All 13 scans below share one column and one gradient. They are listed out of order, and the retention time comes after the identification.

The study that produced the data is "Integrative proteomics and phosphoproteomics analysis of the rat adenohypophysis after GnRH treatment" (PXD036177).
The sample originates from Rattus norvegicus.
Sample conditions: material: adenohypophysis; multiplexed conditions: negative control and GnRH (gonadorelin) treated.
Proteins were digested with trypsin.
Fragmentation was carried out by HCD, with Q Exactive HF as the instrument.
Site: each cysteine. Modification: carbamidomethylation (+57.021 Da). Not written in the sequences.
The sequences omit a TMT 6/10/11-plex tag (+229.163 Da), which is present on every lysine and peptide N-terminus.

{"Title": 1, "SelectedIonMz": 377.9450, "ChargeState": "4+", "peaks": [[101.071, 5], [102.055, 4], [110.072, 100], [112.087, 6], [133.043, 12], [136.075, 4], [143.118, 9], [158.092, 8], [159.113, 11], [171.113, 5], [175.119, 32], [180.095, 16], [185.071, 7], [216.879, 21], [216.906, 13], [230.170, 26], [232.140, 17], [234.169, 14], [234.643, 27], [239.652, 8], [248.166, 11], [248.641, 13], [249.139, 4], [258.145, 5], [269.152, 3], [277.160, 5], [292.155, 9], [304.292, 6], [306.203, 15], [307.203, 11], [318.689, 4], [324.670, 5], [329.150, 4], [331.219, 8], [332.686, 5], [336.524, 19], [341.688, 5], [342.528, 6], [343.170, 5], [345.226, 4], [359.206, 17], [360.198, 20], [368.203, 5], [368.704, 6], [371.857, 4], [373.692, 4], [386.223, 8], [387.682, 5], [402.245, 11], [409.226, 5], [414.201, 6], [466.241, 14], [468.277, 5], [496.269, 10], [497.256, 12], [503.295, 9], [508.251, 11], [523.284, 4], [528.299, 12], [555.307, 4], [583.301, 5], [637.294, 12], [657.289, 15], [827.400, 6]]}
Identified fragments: 101.07 imm(Q), 102.06 imm(E), 110.07 imm(H), 112.09 imm(R-NH3), 133.04 imm(C(cam)), 143.12 VA-CO internal, 158.09 y1-NH3, 171.11 VA internal, 175.12 y1, 230.17 intact tag, 232.14 y2, 248.64 b2++, 258.15 SVA internal, 292.16 b3++, 329.15 y5++, 331.22 a1, 332.69 b4-H2O++, 341.69 b4++, 343.17 y3-NH3, 359.21 b1, 360.20 y3, 368.20 b5-H2O++, 373.69 precursor-NH3++++, 414.20 y7++, 468.28 a2, 496.27 b2, 497.26 y4, 555.31 a3, 583.30 b3, 657.29 y5, 827.40 y7
Top candidate: EHSVAVCHQGR - firm, 99%
Elution time: 7.2 minutes

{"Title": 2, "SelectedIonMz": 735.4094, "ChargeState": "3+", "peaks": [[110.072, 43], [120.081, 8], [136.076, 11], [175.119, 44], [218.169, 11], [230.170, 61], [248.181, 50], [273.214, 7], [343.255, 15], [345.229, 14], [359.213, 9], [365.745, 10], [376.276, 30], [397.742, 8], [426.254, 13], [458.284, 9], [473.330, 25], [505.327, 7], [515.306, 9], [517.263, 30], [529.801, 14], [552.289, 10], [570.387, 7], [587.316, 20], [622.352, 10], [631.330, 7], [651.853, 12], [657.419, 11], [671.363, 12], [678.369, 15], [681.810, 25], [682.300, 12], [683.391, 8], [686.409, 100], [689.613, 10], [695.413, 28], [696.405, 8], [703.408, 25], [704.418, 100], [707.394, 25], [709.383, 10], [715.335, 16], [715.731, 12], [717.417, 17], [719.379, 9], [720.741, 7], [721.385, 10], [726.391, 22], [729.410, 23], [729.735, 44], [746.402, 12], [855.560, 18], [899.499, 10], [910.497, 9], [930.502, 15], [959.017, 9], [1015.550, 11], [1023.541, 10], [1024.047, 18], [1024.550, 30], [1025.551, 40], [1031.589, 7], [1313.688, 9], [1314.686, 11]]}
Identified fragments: 175.12 y1, 230.17 intact tag, 345.23 y3, 529.80 y9++, 587.32 y10++, 651.85 b6++, 686.41 y6, 709.38 b7++, 729.41 precursor-H2O+++, 729.74 precursor-NH3+++, 930.50 b11++, 959.02 b12++, 1015.55 b13++, 1031.59 b4
Top candidate: KWEEDRDTVIEGLR - firm, 99%
Elution time: 34.8 minutes

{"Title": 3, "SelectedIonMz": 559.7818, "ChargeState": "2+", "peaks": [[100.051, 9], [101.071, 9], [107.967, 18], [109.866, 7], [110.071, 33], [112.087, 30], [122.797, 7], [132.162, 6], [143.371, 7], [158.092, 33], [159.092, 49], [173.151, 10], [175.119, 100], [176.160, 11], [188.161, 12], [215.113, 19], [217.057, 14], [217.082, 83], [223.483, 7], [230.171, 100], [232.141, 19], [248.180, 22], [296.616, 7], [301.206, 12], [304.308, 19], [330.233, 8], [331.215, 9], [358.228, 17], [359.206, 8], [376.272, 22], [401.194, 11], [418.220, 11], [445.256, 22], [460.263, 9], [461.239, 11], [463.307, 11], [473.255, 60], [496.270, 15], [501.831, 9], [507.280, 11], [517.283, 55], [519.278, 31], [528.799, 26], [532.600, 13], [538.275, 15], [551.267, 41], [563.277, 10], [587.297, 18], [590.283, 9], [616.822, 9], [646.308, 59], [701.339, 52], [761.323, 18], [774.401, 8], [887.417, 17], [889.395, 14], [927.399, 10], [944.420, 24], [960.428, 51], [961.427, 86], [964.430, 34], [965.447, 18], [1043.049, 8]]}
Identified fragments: 101.07 imm(Q), 112.09 imm(R-NH3), 158.09 y1-NH3, 159.09 imm(W), 175.12 y1, 215.11 y2-NH3, 230.17 intact tag, 232.14 y2, 330.23 a1, 358.23 b1, 401.19 y3-NH3, 418.22 y3, 445.26 a2, 473.26 b2, 551.27 precursor-NH3++, 587.30 b3, 646.31 y5, 701.34 b4, 761.32 y6, 887.42 b5
Top candidate: QDNNWGR - firm, 99%
Elution time: 13.6 minutes

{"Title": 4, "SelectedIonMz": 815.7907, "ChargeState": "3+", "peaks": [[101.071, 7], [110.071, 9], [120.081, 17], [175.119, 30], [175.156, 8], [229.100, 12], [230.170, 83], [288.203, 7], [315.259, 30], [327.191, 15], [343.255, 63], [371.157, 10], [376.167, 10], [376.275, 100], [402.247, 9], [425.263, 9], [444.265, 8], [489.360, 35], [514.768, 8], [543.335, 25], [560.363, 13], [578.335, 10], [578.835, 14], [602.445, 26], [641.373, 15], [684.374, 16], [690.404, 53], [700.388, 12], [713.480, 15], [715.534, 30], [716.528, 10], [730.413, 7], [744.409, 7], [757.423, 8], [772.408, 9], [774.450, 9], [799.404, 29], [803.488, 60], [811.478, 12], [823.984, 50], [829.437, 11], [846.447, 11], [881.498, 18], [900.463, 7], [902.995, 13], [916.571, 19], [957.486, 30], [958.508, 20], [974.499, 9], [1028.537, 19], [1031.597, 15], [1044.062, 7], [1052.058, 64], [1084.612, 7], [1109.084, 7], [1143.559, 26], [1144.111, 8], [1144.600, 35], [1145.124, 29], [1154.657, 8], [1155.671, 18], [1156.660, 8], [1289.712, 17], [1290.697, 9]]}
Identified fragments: 120.08 imm(F), 175.12 y1, 230.17 intact tag, 315.26 a1, 343.26 b1, 578.84 b6++, 641.37 y6, 684.37 b4, 744.41 b9++, 799.40 b5, 811.48 y8, 823.98 y13++, 881.50 y14++, 903.00 b12++, 1044.06 b15++, 1052.06 y17++, 1156.66 b6, 1289.71 y12
Top candidate: LPEDDKPSFFGLPANIAR - firm, 99%
Elution time: 48.0 minutes

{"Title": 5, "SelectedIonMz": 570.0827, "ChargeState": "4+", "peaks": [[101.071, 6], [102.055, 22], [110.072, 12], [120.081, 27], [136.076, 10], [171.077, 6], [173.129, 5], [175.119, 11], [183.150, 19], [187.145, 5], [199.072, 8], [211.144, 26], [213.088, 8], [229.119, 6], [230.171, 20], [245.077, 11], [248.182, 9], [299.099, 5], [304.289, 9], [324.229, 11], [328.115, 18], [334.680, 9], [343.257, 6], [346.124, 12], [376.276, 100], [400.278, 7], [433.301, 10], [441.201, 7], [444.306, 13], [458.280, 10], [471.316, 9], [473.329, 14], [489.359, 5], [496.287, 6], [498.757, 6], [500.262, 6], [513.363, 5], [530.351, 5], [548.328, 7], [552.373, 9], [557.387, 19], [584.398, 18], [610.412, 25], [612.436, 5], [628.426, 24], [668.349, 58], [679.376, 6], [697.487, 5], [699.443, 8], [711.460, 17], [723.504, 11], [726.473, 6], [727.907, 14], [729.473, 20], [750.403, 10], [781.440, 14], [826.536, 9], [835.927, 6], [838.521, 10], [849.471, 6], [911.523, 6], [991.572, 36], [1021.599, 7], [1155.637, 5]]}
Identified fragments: 102.06 imm(E), 110.07 imm(H), 175.12 y1, 230.17 intact tag, 324.23 IPI internal, 328.12 DET-H2O internal, 334.68 y6++, 346.12 DET internal, 444.31 b2, 496.29 y9++, 500.26 y4, 557.39 b3, 610.41 b4-H2O, 628.43 b4, 668.35 y6, 711.46 b5-H2O, 729.47 b5, 781.44 y7, 991.57 y9, 1155.64 b9-H2O
Top candidate: TLLATVDETIPILPASTHR - firm, 99%
Elution time: 49.6 minutes

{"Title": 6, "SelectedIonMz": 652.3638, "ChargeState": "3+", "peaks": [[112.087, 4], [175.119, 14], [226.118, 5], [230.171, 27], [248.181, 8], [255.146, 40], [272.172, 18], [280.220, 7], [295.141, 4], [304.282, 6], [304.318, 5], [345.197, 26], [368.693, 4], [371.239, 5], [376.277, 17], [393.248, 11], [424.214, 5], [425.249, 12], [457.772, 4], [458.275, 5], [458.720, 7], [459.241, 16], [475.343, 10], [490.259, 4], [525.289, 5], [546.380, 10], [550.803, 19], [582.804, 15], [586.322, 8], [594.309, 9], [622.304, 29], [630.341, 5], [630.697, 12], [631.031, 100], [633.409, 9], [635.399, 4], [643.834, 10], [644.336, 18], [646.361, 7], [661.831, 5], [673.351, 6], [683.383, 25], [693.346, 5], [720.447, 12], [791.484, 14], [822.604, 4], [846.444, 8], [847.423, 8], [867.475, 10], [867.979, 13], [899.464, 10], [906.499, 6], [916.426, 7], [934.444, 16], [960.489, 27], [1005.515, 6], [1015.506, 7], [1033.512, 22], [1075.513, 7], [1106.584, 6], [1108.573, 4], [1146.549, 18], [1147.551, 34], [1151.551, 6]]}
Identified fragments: 230.17 intact tag, 376.28 y1, 425.25 b3++, 475.34 y2, 525.29 b5++, 546.38 y3, 582.80 b6++, 631.03 precursor-CH4SO+++, 633.41 y4, 646.36 precursor-H2O+++, 661.83 b8++, 720.45 y5, 791.48 y6, 906.50 y7, 1106.58 y9, 1147.55 b6-NH3
Top candidate: KM[Oxidation]DEADASSAVK - firm, 99%
Further peaks fit a co-eluting peptide: DNYPQSVPR, charge 2, m/z 652.84; its peaks: 175.12 y1, 272.17 y2, 371.24 y3, 458.28 y4, 459.24 b2, 622.30 b3, 683.38 y6, 846.44 y7, 934.44 b6, 960.49 y8, 1033.51 b7
Elution time: 19.2 minutes

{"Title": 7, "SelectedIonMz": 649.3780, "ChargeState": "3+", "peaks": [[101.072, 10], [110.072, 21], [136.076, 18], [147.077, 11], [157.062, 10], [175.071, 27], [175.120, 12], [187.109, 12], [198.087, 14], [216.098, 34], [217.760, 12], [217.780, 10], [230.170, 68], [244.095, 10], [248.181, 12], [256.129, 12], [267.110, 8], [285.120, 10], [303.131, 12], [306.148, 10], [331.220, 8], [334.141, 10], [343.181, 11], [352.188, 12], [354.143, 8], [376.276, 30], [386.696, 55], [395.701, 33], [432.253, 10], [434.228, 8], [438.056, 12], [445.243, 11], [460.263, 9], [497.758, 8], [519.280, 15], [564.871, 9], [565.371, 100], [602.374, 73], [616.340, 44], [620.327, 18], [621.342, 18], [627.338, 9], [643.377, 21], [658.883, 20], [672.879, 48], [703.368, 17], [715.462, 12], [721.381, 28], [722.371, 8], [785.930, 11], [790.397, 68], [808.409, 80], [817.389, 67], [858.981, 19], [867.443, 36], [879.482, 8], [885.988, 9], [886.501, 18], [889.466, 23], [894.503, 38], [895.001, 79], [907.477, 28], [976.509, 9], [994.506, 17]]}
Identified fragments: 101.07 imm(Q), 230.17 intact tag, 331.22 b1, 376.28 y1, 460.26 b2, 565.37 y6++, 602.37 y3, 616.34 b7++, 643.38 precursor-H2O+++, 672.88 b8++, 715.46 y4, 785.93 b10++, 817.39 b5
Top candidate: TENQDGKIPEK - firm, 99%
Elution time: 22.6 minutes

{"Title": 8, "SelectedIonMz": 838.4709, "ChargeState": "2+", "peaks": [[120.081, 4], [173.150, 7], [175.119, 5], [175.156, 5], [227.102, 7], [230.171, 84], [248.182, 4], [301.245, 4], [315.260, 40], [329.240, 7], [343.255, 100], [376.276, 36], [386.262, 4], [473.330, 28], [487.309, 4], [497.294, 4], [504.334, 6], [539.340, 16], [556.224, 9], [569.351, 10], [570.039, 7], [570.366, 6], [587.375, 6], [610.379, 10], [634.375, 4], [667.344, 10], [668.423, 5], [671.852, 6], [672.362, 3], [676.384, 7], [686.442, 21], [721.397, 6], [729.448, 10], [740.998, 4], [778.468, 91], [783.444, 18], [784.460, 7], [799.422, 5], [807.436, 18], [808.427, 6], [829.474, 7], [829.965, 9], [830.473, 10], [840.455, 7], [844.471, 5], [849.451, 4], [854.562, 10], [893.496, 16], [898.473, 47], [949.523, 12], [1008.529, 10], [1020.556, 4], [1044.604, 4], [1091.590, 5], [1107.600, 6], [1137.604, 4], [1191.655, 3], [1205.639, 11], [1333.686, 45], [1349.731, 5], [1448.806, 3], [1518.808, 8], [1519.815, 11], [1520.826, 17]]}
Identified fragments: 227.10 PE internal, 230.17 intact tag, 315.26 a1, 343.26 b1, 376.28 y1, 539.34 y2, 556.22 PEVDD internal, 569.35 b3, 610.38 y3, 667.34 y10++, 668.42 b4, 778.47 y5, 783.44 b5, 829.47 precursor-H2O++, 829.97 precursor-NH3++, 830.47 precursor-NH3++ M+1, 893.50 y6, 898.47 b6, 1008.53 y7, 1107.60 y8, 1137.60 b9, 1333.69 y10
Top candidate: LPEVDDPAAYK - firm, 99%
Elution time: 42.2 minutes

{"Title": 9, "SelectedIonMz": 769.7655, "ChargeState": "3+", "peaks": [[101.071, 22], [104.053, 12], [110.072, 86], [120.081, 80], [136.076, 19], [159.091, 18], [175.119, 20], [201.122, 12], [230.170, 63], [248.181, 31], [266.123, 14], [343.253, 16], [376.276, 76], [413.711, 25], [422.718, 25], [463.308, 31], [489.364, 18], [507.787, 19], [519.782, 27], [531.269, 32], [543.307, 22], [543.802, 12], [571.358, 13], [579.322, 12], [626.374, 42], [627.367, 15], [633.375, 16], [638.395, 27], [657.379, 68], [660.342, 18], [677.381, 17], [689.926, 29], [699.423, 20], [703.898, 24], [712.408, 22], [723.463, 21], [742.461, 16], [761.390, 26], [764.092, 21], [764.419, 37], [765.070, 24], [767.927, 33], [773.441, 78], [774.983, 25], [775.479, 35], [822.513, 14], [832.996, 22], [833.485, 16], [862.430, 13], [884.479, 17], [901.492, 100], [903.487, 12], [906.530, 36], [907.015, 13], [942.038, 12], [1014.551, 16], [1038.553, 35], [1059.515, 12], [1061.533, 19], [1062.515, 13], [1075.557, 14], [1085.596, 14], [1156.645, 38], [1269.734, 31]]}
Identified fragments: 101.07 imm(Q), 110.07 imm(H), 120.08 imm(F), 136.08 imm(Y), 230.17 intact tag, 266.12 HQ internal, 376.28 y1, 463.31 y2, 519.78 y6++, 571.36 b3, 626.37 y3, 699.42 b4, 703.90 b11++, 764.09 precursor-NH3+++, 767.93 b12++, 773.44 y4, 884.48 y5-NH3, 901.49 b6, 1014.55 b7, 1038.55 y6, 1085.60 b8, 1156.65 b9, 1269.73 b10
Top candidate: DLIQSDIAALHQFYSK - firm, 99%
Elution time: 49.1 minutes

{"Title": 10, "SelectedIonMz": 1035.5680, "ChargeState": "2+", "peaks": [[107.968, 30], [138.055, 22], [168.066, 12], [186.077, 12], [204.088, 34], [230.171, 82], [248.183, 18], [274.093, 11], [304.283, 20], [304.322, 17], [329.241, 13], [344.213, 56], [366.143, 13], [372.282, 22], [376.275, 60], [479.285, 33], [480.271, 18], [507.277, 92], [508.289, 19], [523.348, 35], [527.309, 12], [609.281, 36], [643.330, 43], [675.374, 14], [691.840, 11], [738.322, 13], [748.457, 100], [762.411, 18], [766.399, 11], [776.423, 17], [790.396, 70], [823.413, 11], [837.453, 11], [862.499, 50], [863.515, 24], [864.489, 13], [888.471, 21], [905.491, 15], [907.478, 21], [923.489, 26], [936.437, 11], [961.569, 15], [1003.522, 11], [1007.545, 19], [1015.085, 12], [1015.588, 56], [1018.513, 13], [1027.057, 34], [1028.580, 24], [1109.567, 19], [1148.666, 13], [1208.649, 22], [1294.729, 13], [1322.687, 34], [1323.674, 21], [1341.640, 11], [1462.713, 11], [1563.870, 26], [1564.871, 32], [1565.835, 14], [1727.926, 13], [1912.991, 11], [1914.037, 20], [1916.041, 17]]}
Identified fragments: 230.17 intact tag, 344.21 b1, 376.28 y1, 479.29 a2, 507.28 b2, 523.35 y2, 675.37 b4, 748.46 y4, 776.42 b5, 862.50 y5, 905.49 b6-H2O, 923.49 b6, 961.57 y6, 1027.06 precursor-NH3++, 1109.57 b7, 1208.65 b8, 1294.73 y8, 1322.69 b9, 1563.87 y11, 1564.87 y11 M+1
Top candidate: NYPATFWVNPQFK - firm, 99%
Elution time: 48.8 minutes

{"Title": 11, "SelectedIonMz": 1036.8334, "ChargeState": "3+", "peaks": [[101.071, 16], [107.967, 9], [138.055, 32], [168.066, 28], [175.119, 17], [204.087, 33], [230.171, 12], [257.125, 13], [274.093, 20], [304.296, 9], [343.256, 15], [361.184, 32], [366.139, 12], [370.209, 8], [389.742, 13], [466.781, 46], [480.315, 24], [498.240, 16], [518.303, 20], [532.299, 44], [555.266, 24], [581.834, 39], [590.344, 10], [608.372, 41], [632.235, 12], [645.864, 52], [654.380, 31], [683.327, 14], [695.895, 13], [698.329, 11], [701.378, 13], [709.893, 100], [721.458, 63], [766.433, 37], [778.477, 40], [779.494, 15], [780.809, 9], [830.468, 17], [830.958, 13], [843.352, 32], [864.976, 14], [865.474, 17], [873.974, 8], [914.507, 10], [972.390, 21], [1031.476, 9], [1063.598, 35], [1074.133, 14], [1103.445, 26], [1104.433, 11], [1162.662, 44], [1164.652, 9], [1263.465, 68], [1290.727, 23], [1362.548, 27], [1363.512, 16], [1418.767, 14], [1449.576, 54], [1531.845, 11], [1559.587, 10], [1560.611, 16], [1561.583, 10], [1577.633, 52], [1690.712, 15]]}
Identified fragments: 101.07 imm(Q), 175.12 y1, 230.17 intact tag, 257.13 QQ internal, 343.26 b1, 361.18 y3, 370.21 QQI internal, 389.74 b5++, 466.78 b7++, 480.32 b2, 498.24 y4, 532.30 b8++, 555.27 y5, 581.83 b9++, 608.37 b3, 632.24 y10++, 645.86 b10++, 683.33 y6, 701.38 b11-NH3++, 709.89 b11++, 721.46 b4, 766.43 b12++, 778.48 b5, 780.81 y13-NH3++, 830.47 b13++, 843.35 y7, 864.98 b14-H2O++, 865.47 b14-NH3++, 873.97 b14++, 914.51 b15-H2O++, 972.39 y8, 1063.60 b8, 1103.45 y9, 1162.66 b9, 1263.47 y10, 1290.73 b10, 1362.55 y11, 1418.77 b11, 1449.58 y12, 1531.85 b12, 1560.61 y13-NH3, 1577.63 y13, 1690.71 y14
Top candidate: IHQIGPGMVQQIQSVCMECQGHGER - firm, 99%
Elution time: 38.9 minutes

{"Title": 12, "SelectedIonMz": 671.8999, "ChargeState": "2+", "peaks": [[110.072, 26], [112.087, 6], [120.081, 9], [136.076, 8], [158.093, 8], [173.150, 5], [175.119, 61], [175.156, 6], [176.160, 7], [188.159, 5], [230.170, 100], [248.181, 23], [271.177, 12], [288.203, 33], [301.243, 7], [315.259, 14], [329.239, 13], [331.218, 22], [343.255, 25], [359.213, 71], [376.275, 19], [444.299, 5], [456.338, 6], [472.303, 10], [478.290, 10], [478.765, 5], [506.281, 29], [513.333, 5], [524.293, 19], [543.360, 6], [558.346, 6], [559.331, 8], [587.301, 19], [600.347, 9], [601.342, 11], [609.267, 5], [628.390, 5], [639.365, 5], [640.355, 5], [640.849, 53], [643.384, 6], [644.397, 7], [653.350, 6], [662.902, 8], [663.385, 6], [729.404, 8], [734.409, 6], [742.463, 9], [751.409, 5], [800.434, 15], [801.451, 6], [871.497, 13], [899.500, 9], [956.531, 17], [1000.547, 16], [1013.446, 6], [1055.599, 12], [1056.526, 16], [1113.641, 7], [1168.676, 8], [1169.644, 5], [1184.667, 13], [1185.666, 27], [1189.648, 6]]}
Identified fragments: 112.09 imm(R-NH3), 158.09 y1-NH3, 175.12 y1, 230.17 intact tag, 271.18 y2-NH3, 288.20 y2, 315.26 a1, 343.26 b1, 444.30 y4, 472.30 b2, 543.36 y5, 601.34 b3, 662.90 precursor-H2O++, 663.39 precursor-NH3++, 729.40 b4, 742.46 y7, 800.43 b5, 871.50 y8, 899.50 b6, 956.53 b7, 1000.55 y9, 1055.60 b8, 1168.68 b9
Top candidate: LEEQAVGVIR - firm, 99%
Elution time: 35.6 minutes

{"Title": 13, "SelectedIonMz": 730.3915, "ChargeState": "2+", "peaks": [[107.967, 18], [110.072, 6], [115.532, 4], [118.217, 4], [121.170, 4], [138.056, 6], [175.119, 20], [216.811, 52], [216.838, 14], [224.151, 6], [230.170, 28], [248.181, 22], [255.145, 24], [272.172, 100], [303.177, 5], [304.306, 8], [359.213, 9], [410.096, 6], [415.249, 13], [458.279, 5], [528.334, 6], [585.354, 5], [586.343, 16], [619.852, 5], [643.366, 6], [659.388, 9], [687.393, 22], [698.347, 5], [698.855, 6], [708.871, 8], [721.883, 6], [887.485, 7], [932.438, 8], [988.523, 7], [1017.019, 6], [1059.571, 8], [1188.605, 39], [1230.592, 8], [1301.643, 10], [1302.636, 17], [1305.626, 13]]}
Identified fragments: 175.12 y1, 230.17 intact tag, 255.15 y2-NH3, 272.17 y2, 415.25 b2, 528.33 b3, 585.35 b4, 721.88 precursor-NH3++, 887.49 b7, 932.44 y9, 988.52 b8, 1059.57 b9, 1188.61 b10
Top candidate: GQLGSSQTAEPR - firm, 99%
Elution time: 14.8 minutes